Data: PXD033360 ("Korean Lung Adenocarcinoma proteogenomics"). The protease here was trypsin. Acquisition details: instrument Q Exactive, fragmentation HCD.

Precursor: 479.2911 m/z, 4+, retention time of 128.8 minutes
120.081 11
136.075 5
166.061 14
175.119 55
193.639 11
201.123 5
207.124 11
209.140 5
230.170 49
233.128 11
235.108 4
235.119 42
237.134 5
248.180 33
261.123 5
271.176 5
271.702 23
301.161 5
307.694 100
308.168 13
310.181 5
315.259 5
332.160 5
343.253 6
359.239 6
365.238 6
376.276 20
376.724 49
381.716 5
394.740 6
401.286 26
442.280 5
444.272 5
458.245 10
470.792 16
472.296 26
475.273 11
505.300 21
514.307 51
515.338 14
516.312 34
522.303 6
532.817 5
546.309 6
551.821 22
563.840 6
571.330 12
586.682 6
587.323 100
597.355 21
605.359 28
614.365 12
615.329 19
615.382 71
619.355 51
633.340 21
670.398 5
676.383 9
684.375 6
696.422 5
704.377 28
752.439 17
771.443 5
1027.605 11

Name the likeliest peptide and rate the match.
[TMT6plex]-RLDVVAGSVTVLSGRR, probability 99%

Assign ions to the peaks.
307.69 b3²⁺; 175.12 y1; 514.31 b8²⁺; 230.17 cleaved tag; 605.36 b10-H2O²⁺; 551.82 y11²⁺; 597.36 b3-NH3; 505.30 b8-H2O²⁺; 470.79 b7²⁺; 614.37 b10²⁺; 571.33 y5-NH3; 1027.61 b8; 475.27 y4; 193.64 b1²⁺; 458.25 y4-NH3; 394.74 y7²⁺; 563.84 b9²⁺; 696.42 b4-NH3; 442.28 b6²⁺; 444.27 y8²⁺; 301.16 int(SGR); 670.40 y6-NH3; 771.44 y7-NH3